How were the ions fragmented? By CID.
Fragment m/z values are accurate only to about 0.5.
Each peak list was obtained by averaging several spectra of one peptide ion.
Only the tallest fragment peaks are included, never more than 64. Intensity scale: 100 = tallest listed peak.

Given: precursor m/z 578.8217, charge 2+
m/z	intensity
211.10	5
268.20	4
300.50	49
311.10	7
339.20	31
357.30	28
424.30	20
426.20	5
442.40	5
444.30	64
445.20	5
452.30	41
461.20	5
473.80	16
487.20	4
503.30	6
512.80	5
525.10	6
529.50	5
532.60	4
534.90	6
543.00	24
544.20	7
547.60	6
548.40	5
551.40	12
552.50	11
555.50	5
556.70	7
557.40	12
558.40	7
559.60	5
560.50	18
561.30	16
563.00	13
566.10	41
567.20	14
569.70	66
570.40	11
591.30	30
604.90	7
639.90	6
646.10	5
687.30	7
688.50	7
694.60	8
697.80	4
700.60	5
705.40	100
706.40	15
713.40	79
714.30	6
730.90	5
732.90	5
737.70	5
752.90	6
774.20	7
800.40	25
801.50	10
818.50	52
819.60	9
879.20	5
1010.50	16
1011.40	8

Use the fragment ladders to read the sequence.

The neutral mass calculated from the precursor m/z 578.8217 and charge 2+ is 1155.629 Da.

Start at 19.018 (water plus a proton) and follow the y series from the C-terminus:
y 357.30: +338.28 = an unassigned stretch
y 444.30: +87.00 = S
y 591.30: +147.00 = F
y 705.40: +114.10 = N
y 818.50: +113.10 = L/I
From the last y ion up to MH+: 338.14 = an unassigned stretch

b-ion series, N-terminus onward, starting at 1.007 (a proton):
b2 211.10: +210.09 = a gap that fits L/I + P (order open)
b3 268.20: +57.10 = G
b4 339.20: +71.00 = A
b5 452.30: +113.10 = L/I
b7 713.40: +261.10 = a gap that fits F + N, or M(+15.99) + N (order open)
b8 800.40: +87.00 = S
b10 1010.50: +210.10 = a gap that fits L/I + P (order open)
From: last b ion; to: whole peptide (MH+ - H2O); difference: 128.13 = K/Q

Result: <210.09>GALNFS<210.10>(K/Q), incomplete where a mass is shown. L = Leu or Ile.

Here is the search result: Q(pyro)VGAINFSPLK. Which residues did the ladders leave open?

- Q(pyro)V: calculated 210.100, observed 210.09
- PL: calculated 210.137, observed 210.10
Its calculated mass is 1155.629 Da, and the precursor gives 1155.629.

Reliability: secure
Identified fragments: y6 705.40 | b7 713.40 | precursor-H2O^2+ 569.70 | y4 444.30 | y7 818.50 | b5 452.30 | b4 339.20 | y5 591.30 | y3 357.30 | b8 800.40 | a5 424.30 | y9^2+ 473.80 | b10 1010.50 | y6 M+1 706.40 | y7 M+1 819.60 | b10 M+1 1011.40 | a4 311.10 | y6-H2O 687.30 | b7 M+1 714.30 | b2 211.10 | y4 M+1 445.20 | y4-H2O 426.20 | b3 268.20